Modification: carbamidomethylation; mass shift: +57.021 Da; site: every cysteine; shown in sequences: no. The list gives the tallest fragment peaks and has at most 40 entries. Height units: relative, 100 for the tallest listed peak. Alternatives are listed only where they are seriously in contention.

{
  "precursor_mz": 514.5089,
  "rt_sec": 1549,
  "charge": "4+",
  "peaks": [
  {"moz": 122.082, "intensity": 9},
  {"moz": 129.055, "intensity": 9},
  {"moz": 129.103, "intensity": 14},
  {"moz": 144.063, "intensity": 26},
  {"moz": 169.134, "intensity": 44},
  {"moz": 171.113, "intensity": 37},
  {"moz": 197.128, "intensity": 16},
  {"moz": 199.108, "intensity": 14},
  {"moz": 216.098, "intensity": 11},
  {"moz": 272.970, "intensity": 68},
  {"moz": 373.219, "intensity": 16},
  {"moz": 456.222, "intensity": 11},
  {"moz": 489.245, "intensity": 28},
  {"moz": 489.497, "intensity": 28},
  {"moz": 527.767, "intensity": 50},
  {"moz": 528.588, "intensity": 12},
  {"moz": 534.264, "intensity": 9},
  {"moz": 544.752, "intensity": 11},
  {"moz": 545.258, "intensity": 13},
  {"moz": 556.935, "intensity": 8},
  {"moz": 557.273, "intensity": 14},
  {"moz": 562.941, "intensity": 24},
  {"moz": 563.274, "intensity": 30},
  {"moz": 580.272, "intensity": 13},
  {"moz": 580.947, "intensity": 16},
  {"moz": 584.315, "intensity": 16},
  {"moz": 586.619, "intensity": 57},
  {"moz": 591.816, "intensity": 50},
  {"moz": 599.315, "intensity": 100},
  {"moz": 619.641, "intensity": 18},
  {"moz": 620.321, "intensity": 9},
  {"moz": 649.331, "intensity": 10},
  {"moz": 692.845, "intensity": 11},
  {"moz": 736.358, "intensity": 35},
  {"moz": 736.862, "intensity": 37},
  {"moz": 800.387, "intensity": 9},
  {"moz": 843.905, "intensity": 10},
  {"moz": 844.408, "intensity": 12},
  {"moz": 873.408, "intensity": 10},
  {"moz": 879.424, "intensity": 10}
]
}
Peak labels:
mz,ion
169.13,internal PV-CO
171.11,a2
197.13,internal PV
199.11,b2
216.10,internal SQ
373.22,y3
456.22,internal PSRD
489.25,y18++++
489.50,y18++++ isotope
527.77,y9++
562.94,y15+++
563.27,y15+++ isotope
586.62,y16+++
591.82,y10++
599.32,y5
619.64,y17+++
649.33,y11++
692.85,y12++
736.36,y13++
736.86,y13++ isotope
800.39,y14++
843.91,y15++
844.41,y15++ isotope
879.42,y16++
Proposed peptides:
  TPVASQSSDKPSRDPETPR | high, 99%
Modifications: none; Chemical formula: C84H139N27O33; Precursor error: +1.8 ppm; Bond coverage: 12 of 18; Measured neutral mass: 2054.006 Da; Order taken from the database: P11-D14, P15-E16, T17-R19

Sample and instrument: Organism of origin: Homo sapiens. The technique used to fragment the peptides was HCD.